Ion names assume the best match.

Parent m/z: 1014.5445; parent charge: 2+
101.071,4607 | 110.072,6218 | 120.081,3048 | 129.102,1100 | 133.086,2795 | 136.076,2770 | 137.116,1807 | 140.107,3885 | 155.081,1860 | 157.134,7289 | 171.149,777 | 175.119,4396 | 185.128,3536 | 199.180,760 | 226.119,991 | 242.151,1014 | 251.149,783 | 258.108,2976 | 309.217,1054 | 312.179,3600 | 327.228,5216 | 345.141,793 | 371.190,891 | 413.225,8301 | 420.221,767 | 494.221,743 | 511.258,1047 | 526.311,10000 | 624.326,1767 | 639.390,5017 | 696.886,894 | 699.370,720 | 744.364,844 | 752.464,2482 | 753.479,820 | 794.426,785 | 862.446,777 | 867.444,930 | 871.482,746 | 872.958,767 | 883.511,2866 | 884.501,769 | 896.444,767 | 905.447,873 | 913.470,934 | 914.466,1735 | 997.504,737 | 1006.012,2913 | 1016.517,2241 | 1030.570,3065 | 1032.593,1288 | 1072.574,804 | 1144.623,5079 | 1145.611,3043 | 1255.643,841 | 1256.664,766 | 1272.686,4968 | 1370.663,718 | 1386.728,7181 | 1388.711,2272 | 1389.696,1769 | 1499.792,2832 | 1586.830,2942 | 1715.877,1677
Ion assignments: 175.119 y1, 312.179 y2, 413.225 y3, 526.311 y4, 639.390 y5, 752.464 y6, 883.511 y7, 1030.570 y8, 1144.623 y9, 1272.686 y10, 1386.728 y11, 1499.792 y12, 1586.830 y13, 1715.877 y14, 185.128 b2, 1389.696 b12, 1255.643 y10-NH3, 913.470 y15-H2O 2+, 511.258 b5-H2O, 624.326 b6-H2O, 157.134 a2, 1006.012 precursor-NH3 2+, 242.151 internal LQ, 258.108 internal QE, 345.141 internal QES, 371.190 internal LQE, 101.071 immonium Q, 110.072 immonium H, 120.081 immonium F
Top hit: ALQESLNQNFMLIITHR
Conf.: 99%
Runners-up: none
Modifications: none; Elemental formula: C89H146N26O26S; Calculated monoisotopic mass: 2027.0622 Da; Error: +6.0 ppm; Bonds covered: 15 of 16; Observed mass: 2027.074 Da

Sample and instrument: Species sampled: Homo sapiens. Subcellular fractionation (cytosol, nucleus, chromatin); SILAC light/medium/heavy mixed 1:1:1; methanol/chloroform precipitation; Lys-C/trypsin digestion; peptide fractionation into 12 fractions; EASY nLC-II C18 100 min gradient; Q Exactive top-10 HCD DDA. Sample details: material: cultured cells; method: SILAC triplex (light, medium, heavy), Q Exactive HCD DDA; mixed cell types: embryonic stem cells, embryonic stem cell-derived MSC, bone marrow-derived MSC; extract: cytosolic protein fraction; fraction: 9. Fragment ions were generated by HCD.